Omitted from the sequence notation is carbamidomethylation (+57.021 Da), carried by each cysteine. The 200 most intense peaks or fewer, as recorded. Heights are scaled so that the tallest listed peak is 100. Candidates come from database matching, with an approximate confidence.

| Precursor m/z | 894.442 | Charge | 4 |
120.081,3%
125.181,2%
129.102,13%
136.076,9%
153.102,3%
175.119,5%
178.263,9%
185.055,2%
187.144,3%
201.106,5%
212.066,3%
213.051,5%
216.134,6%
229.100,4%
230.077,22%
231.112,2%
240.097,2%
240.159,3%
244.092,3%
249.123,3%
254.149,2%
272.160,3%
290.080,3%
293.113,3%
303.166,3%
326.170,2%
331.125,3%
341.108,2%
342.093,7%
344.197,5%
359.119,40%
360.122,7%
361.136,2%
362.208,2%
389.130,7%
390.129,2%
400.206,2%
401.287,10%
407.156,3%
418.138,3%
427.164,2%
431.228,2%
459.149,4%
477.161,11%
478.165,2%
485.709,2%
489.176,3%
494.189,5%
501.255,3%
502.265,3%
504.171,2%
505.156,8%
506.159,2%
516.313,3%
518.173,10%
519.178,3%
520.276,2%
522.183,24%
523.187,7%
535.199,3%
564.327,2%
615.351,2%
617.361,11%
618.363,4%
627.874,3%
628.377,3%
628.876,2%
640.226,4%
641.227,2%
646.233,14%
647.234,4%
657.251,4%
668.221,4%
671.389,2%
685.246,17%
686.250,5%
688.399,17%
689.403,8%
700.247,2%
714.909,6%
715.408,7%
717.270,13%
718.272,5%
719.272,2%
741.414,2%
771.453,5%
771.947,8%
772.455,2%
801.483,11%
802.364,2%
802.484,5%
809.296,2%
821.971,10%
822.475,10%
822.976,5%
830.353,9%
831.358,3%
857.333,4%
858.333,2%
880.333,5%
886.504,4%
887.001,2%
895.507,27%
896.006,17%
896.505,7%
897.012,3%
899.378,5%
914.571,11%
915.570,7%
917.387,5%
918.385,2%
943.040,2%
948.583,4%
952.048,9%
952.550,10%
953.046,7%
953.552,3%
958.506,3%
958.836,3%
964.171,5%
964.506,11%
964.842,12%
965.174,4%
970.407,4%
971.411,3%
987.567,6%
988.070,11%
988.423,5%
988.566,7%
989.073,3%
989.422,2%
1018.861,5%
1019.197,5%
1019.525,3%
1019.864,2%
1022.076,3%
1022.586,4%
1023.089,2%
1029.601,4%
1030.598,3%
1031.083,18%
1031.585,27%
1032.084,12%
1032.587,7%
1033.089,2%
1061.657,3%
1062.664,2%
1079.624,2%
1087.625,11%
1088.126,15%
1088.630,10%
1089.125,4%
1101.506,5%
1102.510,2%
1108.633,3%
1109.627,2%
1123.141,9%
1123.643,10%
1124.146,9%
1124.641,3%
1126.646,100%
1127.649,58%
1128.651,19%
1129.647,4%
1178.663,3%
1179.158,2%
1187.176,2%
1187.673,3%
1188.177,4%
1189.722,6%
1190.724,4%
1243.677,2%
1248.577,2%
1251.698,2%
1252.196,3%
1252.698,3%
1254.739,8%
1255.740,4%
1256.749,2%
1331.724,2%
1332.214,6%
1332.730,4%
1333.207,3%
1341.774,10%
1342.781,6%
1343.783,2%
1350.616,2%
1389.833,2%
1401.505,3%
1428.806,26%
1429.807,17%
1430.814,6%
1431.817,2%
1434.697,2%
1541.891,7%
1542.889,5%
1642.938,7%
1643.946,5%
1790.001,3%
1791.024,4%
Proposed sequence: DNEYYPMCEQALSALFTISSKPDILATDLIR
Posterior probability: 99%
Also possible: none in contention
Chemical formula: C158H248N38O52S2
Calculated mass: 3573.7371 Da
Matched intensity: 78%
Bonds covered: 26 of 30
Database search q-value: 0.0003
Protein's organism: Saccharomyces cerevisiae
Precursor neutral mass: 3573.739 Da
Order taken from the database: D1-N2, P6-C8
Marked peaks: 1126.65 -> y10, 1127.65 -> y10+i, 359.12 -> b3, 1031.59 -> y19(2+)+i, 1428.81 -> y13, 522.18 -> b4, 230.08 -> b2, 1128.65 -> y10+2i, 1031.08 -> y19(2+), 688.40 -> y6, 1429.81 -> y13+i, 685.25 -> b5, 1088.13 -> y20(2+)+i, 646.23 -> int. PMCEQ, 717.27 -> int. PMCEQA, 964.84 -> y26(3+)+2i, 1032.08 -> y19(2+)+2i, 1087.63 -> y20(2+), 617.36 -> y5, 964.51 -> y26(3+)+i, 914.57 -> y8, 801.48 -> y7, 988.07 -> y18(2+)+i, 1123.64 -> y21(2+)+i, 518.17 -> int. PMCE, 1341.77 -> y12, 822.48 -> y15(2+)+i, 401.29 -> y3, 1088.63 -> y20(2+)+2i, 952.55 -> y17(2+)+i, 821.97 -> y15(2+), 952.05 -> y17(2+), 1124.15 -> y21(2+)+2i, 1123.14 -> y21(2+), 136.08 -> immonium Y, 505.16 -> b4-NH3, 1254.74 -> y11, 689.40 -> y6+i, 342.09 -> b3-NH3, 1032.59 -> y19(2+)+3i, 915.57 -> y8+i, 988.57 -> y18(2+)+2i, 389.13 -> int. PMC, 715.41 -> y13(2+)+i, 1642.94 -> y15, 523.19 -> b4+i, 360.12 -> b3+i, 1541.89 -> y14, 953.05 -> y17(2+)+2i, 987.57 -> y18(2+), 714.91 -> y13(2+), 216.13 -> int. SK, 1342.78 -> y12+i, 1430.81 -> y13+2i, 686.25 -> b5+i, 1542.89 -> y14+i, 802.48 -> y7+i, 1643.95 -> y15+i, 771.45 -> y14(2+), 964.17 -> y26(3+), 213.05 -> b2-NH3, 344.20 -> int. LFT-H2O, 201.11 -> int. PM-CO, 718.27 -> int. PMCEQA+i, 494.19 -> a4, 175.12 -> y1, 822.98 -> y15(2+)+2i, 1089.13 -> y20(2+)+3i, 657.25 -> a5, 1129.65 -> y10+3i, 1255.74 -> y11+i, 647.23 -> int. PMCEQ+i, 965.17 -> y26(3+)+3i, 1022.59 -> y19-H2O(2+)+i, 886.50 -> y16-H2O(2+), 1029.60 -> y9, 668.22 -> b5-NH3, 1188.18 -> y22(2+)+2i, 229.10 -> int. PM, 618.36 -> y5+i, 1187.67 -> y22(2+)+i, 1252.20 -> y23(2+)+i, 627.87 -> y11(2+), 303.17 -> int. SSK, 516.31 -> y4, 120.08 -> immonium F, 1022.08 -> y19-H2O(2+), 249.12 -> int. FT, 1108.63 -> y10-H2O, 989.07 -> y18(2+)+3i, 293.11 -> int. EY, 1124.64 -> y21(2+)+3i, 1252.70 -> y23(2+)+2i, 1790.00 -> y16, 489.18 -> int. CEQA, 331.13 -> a3, 1178.66 -> y22-NH3(2+), 953.55 -> y17(2+)+3i, 418.14 -> int. CEQ, 628.38 -> y11(2+)+i, 272.16 -> int. ALS, 1030.60 -> y9+i, 1401.51 -> b11, 407.16 -> int. NEY, 244.09 -> int. NE, 290.08 -> int. CE, 212.07 -> b2-H2O, 519.18 -> int. PMCE+i, 326.17 -> int. PDI, 254.15 -> int. ALS-H2O, 943.04 -> y17-H2O(2+), 671.39 -> y12(2+), 628.88 -> y11(2+)+2i, 719.27 -> int. PMCEQA+2i, 1343.78 -> y12+2i, 506.16 -> b4-NH3+i, 1109.63 -> y10-H2O+i, 231.11 -> int. FT-H2O, 1187.18 -> y22(2+), 504.17 -> b4-H2O, 341.11 -> b3-H2O, 1179.16 -> y22-NH3(2+)+i, 1431.82 -> y13+3i, 887.00 -> y16-H2O(2+)+i, 1251.70 -> y23(2+), 362.21 -> int. LFT, 1256.75 -> y11+2i, 1023.09 -> y19-H2O(2+)+2i

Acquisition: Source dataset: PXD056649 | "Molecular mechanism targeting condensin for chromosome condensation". This sample is of Saccharomyces cerevisiae origin. Conditions of this sample: material: recombinant full-length Sgo1 with condensin holo-complex; treatment: BS3 crosslinking; extract: gel band, GluC then trypsin digest. The peptides come from proteins digested with trypsin. Instrument of acquisition: Orbitrap Fusion Lumos.